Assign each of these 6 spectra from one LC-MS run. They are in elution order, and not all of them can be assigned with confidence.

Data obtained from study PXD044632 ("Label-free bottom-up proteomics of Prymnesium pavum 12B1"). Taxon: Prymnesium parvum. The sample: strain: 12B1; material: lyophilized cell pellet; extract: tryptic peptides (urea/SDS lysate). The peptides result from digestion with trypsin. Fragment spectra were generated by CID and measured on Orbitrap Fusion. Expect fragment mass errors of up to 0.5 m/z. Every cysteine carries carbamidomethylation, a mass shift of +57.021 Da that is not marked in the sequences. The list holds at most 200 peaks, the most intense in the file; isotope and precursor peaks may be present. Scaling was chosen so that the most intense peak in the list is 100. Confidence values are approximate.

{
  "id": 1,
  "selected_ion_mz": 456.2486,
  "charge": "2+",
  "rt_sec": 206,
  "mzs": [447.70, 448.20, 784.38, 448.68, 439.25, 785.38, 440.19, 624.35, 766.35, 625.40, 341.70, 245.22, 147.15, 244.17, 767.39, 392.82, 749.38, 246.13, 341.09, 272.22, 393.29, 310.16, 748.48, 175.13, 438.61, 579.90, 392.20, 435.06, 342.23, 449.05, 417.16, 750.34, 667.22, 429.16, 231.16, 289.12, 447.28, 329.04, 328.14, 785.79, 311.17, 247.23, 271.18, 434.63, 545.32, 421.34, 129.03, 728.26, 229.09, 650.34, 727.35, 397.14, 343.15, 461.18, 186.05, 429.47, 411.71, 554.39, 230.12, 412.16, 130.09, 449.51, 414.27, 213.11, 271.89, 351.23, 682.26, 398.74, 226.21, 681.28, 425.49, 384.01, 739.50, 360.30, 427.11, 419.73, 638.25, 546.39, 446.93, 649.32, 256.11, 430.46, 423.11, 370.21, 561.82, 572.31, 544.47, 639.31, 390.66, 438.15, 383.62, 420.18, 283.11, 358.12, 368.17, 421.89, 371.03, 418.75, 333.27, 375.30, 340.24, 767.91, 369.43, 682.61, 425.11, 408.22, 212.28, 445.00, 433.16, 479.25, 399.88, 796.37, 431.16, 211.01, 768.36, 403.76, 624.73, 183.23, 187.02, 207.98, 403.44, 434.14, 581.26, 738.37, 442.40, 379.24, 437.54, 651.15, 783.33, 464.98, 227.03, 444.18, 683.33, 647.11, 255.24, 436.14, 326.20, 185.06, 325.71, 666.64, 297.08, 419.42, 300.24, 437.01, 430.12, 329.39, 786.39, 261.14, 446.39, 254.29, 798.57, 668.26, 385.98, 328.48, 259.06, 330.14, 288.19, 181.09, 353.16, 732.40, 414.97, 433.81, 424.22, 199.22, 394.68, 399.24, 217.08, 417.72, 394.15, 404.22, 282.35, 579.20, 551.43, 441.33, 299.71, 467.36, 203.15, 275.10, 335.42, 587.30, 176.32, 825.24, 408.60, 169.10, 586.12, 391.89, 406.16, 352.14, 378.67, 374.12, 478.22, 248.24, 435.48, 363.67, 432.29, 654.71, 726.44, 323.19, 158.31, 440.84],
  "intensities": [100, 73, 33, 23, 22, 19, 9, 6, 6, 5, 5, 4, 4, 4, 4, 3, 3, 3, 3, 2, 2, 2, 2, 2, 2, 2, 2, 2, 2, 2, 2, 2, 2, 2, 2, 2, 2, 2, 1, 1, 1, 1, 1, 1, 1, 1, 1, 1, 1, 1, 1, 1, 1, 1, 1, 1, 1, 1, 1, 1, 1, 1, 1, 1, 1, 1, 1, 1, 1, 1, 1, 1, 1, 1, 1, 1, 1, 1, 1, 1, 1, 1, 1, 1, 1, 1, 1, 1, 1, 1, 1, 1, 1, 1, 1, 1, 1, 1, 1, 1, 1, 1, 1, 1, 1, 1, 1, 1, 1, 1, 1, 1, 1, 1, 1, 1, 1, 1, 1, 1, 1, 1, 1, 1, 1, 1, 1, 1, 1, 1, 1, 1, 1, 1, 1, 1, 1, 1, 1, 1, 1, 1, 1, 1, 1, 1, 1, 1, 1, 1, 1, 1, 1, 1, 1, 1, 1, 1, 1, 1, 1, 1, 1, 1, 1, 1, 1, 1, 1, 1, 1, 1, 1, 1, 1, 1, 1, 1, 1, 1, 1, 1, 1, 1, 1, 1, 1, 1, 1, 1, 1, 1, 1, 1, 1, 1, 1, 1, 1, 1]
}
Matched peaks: nothing assigned
Interpretation: no reliable match

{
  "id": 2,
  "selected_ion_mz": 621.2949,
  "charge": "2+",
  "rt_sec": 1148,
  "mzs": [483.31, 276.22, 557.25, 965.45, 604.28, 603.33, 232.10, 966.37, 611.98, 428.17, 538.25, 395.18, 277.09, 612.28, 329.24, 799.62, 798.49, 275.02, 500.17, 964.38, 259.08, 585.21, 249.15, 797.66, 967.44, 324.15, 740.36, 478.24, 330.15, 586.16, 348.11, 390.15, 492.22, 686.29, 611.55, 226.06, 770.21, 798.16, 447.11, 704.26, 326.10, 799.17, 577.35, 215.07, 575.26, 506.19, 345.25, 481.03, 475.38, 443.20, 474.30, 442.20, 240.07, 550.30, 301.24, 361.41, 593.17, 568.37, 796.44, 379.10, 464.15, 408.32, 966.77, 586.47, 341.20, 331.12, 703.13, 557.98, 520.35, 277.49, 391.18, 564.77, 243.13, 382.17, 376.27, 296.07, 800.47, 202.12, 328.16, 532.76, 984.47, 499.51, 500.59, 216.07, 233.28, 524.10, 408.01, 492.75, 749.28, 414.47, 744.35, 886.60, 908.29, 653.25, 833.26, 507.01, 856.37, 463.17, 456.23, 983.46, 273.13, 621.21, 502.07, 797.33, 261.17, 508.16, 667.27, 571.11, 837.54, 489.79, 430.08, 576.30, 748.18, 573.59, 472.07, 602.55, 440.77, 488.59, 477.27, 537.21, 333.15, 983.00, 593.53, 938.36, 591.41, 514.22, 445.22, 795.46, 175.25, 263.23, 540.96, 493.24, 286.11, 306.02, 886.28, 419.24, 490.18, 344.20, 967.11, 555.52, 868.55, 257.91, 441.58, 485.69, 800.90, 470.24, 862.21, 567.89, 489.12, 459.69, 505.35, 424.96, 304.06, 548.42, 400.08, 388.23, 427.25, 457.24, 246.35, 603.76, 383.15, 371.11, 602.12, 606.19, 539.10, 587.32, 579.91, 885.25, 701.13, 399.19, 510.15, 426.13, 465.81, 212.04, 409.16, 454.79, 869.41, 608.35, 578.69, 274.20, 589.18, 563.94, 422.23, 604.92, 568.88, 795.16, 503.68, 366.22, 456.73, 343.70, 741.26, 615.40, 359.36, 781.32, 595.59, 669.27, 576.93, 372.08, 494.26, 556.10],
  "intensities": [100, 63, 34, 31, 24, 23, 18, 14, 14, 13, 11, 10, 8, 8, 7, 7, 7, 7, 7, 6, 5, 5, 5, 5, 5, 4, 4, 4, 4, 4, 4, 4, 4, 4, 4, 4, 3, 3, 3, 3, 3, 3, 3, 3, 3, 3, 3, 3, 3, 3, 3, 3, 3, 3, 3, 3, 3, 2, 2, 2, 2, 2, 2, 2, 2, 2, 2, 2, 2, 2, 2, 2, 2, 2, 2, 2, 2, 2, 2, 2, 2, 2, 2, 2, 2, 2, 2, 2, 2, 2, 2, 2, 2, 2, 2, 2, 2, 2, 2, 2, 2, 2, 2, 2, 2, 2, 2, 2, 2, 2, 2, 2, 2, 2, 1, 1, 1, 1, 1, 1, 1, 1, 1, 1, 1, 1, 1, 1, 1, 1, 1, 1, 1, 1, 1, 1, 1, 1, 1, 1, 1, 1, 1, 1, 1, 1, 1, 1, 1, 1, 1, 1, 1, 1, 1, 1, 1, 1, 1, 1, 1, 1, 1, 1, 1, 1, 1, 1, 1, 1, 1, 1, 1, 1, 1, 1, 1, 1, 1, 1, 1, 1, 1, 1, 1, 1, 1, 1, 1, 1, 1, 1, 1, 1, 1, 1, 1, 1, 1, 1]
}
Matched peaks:
y4	538.25
y6 +SD	740.36
y8 +PQ	965.45
y8^2+	483.31
b6	704.26
b2-H2O	259.08
b6-H2O	686.29
a2	249.15
p-H2O^2+	611.98
y4 isotope	539.10
y6 isotope	741.26
y8 isotope	966.37
Interpretation: IYPQSDPHER
Certainty: 0.60

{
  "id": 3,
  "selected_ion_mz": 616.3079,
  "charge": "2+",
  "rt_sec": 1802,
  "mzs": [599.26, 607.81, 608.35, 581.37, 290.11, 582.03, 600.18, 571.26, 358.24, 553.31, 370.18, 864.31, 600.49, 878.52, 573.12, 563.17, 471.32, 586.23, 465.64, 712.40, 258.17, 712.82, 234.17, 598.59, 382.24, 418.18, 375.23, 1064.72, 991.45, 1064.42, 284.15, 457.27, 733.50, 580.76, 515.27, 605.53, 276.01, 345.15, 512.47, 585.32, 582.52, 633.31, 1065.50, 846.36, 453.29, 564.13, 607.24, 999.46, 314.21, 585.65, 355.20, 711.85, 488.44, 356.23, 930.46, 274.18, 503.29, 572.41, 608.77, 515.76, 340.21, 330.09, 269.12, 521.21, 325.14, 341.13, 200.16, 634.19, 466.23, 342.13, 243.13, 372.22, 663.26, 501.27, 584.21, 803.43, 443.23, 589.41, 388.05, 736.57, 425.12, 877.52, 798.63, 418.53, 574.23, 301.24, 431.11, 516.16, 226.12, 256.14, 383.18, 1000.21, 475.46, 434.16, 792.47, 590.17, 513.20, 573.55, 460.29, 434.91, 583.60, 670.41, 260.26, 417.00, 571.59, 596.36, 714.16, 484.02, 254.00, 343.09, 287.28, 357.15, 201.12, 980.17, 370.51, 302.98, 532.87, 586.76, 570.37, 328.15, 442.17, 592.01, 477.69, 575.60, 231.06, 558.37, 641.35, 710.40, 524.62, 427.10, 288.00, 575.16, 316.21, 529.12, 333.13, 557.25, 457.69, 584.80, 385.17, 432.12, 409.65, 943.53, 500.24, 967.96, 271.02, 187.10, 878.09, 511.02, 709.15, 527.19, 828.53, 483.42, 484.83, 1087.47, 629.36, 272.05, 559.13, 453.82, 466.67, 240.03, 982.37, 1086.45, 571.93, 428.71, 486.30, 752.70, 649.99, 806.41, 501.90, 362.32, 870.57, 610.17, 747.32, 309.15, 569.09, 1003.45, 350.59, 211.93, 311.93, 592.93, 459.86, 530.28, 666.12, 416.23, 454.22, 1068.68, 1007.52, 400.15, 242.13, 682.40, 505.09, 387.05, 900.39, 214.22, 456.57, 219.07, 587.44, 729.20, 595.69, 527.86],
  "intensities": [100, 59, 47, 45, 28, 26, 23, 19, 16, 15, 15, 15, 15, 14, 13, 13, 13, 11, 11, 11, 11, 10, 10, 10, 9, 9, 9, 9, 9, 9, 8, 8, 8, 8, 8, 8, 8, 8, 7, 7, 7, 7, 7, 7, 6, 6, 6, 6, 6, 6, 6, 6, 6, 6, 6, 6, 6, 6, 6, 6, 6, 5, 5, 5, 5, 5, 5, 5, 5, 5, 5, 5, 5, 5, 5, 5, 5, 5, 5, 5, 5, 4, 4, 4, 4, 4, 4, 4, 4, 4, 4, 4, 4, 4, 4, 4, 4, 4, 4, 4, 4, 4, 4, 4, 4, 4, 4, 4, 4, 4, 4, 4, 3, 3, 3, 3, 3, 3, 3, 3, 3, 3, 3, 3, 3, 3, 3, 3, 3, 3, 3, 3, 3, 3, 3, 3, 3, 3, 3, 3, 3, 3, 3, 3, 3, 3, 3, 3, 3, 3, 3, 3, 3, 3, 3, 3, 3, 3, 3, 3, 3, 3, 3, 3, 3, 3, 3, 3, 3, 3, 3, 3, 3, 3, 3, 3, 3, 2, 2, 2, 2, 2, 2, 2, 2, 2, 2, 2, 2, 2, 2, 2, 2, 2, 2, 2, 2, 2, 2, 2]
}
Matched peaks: nothing assigned
Interpretation: unassigned

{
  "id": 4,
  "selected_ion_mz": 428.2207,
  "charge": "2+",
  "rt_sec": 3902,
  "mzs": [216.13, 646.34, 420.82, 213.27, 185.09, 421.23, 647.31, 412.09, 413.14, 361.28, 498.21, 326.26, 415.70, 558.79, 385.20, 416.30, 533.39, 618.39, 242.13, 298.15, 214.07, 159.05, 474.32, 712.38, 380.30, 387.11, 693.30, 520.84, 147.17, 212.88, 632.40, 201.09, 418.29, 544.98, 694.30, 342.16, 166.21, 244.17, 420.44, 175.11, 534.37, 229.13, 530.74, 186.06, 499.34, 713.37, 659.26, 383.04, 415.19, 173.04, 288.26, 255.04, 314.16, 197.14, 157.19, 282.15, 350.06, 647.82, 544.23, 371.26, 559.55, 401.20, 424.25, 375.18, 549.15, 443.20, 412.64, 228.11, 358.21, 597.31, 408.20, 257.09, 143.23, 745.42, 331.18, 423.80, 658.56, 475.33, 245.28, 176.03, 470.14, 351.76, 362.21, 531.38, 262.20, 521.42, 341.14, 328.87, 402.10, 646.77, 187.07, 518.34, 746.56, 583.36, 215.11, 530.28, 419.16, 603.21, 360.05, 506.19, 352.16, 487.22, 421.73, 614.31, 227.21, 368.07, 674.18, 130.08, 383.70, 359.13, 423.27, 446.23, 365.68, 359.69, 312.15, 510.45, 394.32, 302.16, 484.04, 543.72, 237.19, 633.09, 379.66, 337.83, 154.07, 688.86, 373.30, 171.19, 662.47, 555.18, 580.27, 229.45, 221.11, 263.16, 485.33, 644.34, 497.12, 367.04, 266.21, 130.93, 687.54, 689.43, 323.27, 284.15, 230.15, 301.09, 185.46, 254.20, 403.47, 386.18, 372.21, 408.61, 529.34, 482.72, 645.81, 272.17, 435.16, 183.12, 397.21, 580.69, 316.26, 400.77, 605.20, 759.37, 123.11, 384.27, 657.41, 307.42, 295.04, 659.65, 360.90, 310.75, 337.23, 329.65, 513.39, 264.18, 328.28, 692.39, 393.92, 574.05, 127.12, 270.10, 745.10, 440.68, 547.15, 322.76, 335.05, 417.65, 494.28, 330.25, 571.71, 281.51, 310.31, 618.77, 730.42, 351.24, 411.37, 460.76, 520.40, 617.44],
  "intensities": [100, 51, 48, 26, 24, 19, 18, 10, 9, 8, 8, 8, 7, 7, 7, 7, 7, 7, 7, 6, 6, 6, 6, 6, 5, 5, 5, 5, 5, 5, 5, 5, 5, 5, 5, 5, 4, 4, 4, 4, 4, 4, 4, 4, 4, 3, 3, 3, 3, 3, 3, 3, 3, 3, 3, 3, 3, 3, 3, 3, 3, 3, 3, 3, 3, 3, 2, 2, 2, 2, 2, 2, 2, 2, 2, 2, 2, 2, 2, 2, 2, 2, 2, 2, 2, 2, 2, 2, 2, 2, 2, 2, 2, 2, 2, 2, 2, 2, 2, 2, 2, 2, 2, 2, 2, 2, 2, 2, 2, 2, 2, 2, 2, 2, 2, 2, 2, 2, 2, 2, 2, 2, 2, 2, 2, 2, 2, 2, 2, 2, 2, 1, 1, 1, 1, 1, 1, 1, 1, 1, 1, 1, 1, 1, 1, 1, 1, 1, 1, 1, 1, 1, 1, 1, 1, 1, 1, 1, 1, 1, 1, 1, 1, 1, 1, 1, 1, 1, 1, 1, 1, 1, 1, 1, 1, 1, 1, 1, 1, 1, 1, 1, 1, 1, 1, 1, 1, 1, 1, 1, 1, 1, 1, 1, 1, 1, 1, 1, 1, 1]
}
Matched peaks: nothing assigned
Interpretation: unknown

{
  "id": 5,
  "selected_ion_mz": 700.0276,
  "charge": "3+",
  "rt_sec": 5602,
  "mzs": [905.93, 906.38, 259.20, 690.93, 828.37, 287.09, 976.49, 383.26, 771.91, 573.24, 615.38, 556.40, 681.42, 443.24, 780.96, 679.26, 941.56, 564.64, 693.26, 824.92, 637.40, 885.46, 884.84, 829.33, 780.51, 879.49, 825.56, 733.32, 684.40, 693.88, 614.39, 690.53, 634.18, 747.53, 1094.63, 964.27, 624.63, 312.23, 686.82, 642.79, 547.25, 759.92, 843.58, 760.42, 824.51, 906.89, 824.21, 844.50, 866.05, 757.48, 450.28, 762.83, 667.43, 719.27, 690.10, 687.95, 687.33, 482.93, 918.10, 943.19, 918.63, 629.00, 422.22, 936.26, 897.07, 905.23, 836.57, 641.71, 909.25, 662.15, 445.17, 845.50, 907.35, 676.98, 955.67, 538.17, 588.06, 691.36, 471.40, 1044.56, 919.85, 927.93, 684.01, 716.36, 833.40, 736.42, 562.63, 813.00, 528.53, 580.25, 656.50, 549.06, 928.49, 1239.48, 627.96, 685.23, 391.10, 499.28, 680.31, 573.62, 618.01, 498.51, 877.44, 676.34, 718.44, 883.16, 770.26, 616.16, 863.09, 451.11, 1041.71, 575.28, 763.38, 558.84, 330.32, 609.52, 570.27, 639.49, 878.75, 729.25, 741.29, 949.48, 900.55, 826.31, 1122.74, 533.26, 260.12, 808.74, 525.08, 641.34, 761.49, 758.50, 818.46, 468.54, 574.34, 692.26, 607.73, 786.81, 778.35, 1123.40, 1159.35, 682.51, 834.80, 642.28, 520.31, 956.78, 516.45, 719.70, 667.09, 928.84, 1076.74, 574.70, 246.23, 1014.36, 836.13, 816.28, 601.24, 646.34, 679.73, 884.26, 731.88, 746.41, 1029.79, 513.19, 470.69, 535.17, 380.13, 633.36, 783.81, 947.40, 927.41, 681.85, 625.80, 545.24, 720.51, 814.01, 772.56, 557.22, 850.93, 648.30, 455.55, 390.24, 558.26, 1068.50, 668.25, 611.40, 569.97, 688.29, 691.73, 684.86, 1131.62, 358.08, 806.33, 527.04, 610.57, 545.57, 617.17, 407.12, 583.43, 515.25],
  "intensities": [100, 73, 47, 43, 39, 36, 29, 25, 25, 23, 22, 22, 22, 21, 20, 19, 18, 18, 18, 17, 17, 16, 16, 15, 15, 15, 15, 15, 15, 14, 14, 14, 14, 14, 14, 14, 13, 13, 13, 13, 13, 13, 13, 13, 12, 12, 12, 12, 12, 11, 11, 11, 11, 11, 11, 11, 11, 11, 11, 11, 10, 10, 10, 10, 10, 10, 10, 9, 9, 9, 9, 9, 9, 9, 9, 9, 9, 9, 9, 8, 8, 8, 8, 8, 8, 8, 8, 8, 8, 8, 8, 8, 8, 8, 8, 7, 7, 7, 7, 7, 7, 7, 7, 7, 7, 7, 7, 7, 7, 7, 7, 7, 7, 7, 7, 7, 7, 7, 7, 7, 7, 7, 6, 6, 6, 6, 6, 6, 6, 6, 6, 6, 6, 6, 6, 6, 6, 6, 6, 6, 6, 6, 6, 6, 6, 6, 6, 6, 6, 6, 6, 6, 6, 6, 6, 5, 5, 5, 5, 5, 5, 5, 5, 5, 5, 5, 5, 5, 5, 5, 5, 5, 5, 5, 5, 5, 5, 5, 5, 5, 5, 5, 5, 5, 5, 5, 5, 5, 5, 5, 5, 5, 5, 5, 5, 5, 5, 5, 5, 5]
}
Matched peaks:
y5	667.43
y6 +L	780.51
y13^2+	771.91
y14^2+ +L	828.37
y16^2+ +LL	941.56
b3 +SEL	330.32
b4 +L	443.24
b5 +L	556.40
b13^2+	716.36
b14^2+ +S	759.92
b15^2+ +E	824.51
b16^2+ +Y	905.93
b3-H2O	312.23
b5 isotope	557.22
y5 isotope	668.25
Interpretation: SELLLPEHSPTNLSEYIR
Certainty: 0.99
PTMs: none
Cleavages seen: 9 of 17
Protein's organism: Prymnesium parvum

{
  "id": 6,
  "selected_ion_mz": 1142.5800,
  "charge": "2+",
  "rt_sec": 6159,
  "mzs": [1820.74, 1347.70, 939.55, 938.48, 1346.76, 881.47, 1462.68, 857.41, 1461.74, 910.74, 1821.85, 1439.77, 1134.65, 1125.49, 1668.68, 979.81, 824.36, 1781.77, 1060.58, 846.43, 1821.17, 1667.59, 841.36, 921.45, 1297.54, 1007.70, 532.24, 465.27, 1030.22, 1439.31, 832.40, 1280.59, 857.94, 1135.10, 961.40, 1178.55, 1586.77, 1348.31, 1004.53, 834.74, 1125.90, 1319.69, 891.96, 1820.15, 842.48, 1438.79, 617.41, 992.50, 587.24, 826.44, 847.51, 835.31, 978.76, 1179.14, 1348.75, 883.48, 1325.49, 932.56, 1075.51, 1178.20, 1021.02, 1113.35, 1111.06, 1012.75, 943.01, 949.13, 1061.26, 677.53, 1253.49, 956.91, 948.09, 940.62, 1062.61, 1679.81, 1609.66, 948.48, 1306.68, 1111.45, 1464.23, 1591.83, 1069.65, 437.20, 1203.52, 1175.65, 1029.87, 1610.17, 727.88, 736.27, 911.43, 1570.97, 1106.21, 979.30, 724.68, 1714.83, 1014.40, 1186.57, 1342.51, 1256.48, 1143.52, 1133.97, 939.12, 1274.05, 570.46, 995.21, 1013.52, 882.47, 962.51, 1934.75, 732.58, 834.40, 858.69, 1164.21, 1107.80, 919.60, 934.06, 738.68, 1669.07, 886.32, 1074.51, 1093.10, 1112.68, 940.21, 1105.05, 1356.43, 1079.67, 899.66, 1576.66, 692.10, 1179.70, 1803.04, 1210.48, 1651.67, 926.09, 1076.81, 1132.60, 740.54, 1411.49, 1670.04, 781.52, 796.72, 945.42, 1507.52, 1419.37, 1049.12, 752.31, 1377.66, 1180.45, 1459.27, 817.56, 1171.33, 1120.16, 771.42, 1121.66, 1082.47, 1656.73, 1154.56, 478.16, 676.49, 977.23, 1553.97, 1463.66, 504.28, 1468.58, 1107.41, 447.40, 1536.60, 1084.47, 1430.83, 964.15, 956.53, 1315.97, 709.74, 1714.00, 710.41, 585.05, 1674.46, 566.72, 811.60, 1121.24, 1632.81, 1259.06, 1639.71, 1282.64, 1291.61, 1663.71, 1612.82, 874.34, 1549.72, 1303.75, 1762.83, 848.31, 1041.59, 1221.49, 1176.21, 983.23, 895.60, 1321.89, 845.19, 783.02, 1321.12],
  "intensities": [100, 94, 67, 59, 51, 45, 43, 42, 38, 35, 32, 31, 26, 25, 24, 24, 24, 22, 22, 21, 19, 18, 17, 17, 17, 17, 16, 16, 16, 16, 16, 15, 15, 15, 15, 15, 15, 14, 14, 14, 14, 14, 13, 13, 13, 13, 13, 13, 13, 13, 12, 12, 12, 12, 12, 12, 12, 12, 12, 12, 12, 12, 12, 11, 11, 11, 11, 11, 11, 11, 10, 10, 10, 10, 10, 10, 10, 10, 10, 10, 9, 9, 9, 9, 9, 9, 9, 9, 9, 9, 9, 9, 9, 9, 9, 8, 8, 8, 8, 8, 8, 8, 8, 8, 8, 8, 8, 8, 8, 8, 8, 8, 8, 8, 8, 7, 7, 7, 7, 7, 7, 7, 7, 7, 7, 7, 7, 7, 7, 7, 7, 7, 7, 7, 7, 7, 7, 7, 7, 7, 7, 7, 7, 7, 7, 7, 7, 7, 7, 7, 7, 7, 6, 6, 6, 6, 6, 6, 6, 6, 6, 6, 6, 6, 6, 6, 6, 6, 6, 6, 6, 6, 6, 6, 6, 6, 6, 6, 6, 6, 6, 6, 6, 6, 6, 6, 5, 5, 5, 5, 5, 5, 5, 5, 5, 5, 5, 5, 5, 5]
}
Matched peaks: nothing assigned
Interpretation: unidentified